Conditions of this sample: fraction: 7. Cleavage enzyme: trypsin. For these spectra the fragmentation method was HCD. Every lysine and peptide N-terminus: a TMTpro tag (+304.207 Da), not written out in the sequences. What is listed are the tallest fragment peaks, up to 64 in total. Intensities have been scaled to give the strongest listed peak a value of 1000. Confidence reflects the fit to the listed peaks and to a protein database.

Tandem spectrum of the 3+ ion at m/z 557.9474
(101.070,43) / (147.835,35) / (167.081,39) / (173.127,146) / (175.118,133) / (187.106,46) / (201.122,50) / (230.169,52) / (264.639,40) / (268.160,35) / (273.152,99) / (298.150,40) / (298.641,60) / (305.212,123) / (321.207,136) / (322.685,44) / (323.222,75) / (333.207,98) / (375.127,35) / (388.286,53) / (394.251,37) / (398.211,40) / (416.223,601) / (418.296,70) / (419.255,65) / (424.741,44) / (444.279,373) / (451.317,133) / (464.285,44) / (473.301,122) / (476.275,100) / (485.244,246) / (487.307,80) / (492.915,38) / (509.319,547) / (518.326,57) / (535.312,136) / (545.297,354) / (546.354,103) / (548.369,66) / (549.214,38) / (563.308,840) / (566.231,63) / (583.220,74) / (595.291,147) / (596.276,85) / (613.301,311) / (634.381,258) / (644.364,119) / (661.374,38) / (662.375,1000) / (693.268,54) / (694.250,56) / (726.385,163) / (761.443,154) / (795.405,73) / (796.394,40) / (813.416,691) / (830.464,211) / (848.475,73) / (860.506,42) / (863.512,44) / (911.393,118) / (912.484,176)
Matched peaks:
  101.07 Imm-Q
  173.13 int. SL-CO
  175.12 y1
  187.11 int. SV
  201.12 int. SL
  305.21 tag ion
  398.21 y4-H2O
  416.22 y4
  419.26 b1
  476.28 b2
  485.24 y5-H3PO4
  535.31 a3
  545.30 b3-H2O
  563.31 b3
  583.22 y5
  613.30 y6-H3PO4
  634.38 a4
  644.36 b4-H2O
  662.38 b4
  693.27 y6-H2O
  694.25 y6-NH3
  726.39 y7-H3PO4
  761.44 b5
  813.42 y8-H3PO4
  830.46 b6-H2O
  848.48 b6
  911.39 y8
  912.48 y9-H3PO4
Putative peptide: NGSVVSLQS(+79.97)PGSR, probability 0.98
Elemental formula: C60[13C]7H116N19[15N]2O26P
Error: -6.6 ppm
Share of listed intensity explained: 67%
Cleavages seen: 9 of 12
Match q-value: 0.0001
Residues the ladder does not order: L7-Q8, P10-S12